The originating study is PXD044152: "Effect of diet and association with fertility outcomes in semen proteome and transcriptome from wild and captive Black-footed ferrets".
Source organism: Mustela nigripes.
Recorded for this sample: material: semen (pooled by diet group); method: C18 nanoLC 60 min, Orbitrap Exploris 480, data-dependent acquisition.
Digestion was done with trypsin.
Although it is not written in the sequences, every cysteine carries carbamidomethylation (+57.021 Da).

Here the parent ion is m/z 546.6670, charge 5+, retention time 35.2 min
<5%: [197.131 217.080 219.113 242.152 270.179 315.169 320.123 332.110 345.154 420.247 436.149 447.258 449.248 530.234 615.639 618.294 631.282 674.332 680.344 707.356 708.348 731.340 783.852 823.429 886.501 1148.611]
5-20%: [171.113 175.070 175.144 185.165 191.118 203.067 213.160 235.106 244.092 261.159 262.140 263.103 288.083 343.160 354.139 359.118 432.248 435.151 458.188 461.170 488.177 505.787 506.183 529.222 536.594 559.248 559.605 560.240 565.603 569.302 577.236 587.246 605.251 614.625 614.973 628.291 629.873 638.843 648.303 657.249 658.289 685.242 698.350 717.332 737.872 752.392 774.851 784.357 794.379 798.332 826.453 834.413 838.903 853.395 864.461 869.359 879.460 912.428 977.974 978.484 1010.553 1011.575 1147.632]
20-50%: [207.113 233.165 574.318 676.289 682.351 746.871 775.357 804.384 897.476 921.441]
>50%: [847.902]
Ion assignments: y2 = 262.140; y4 = 432.248; y5 = 569.302; y6 = 698.350; y7 = 826.453; y8 = 897.476; y8^2+ = 449.248; y9 = 1010.553; y9^2+ = 505.787; y10 = 1147.632; y10^2+ = 574.318; y11^2+ = 638.843; y12^2+ = 682.351; y13^2+ = 746.871; y14^2+ = 804.384; y14^3+ = 536.594; y15^2+ = 847.902; y15^3+ = 565.603; y16^2+ = 921.441; y16^3+ = 614.625; y17^2+ = 977.974; b2 = 171.113; b6 = 605.251; b7 = 676.289; b8 = 775.357; y6-H2O = 680.344; y8-H2O = 879.460; y13-H2O^2+ = 737.872; y15-H2O^2+ = 838.903; y16-H2O^2+ = 912.428; b6-H2O = 587.246; b7-H2O = 658.289; internal-SD-CO = 175.070; internal-VL-CO = 185.165; internal-AF-CO = 191.118; internal-SD = 203.067; internal-FS-CO = 207.113; internal-VL = 213.160; internal-ES = 217.080; internal-AF = 219.113; internal-LF-CO = 233.165; internal-FS = 235.106; internal-GDA = 244.092; internal-LF = 261.159; internal-FD = 263.103; internal-DGD = 288.083; internal-FDG = 320.123; internal-SDE = 332.110; internal-GDAV = 343.160; internal-SEH = 354.139; internal-DGDA = 359.118; internal-FDGD = 435.151; internal-VLFS = 447.258; y17^2+ iso1 = 978.484
Interpretation: VAFDGDAVLFSDESEHIAKEHGLDK (very strong, 99%)
Modified residues: none
Chemical formula: C120H181N31O42
Calculated mass: 2728.2980 Da
Share of listed intensity explained: 73%
Cleavages seen: 18 of 24
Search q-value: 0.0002
Protein: 5'-nucleotidase, cytosolic IB (NT5C1B, M3YQF0)
Protein positions: 484-508
Neutral mass: 2728.299 Da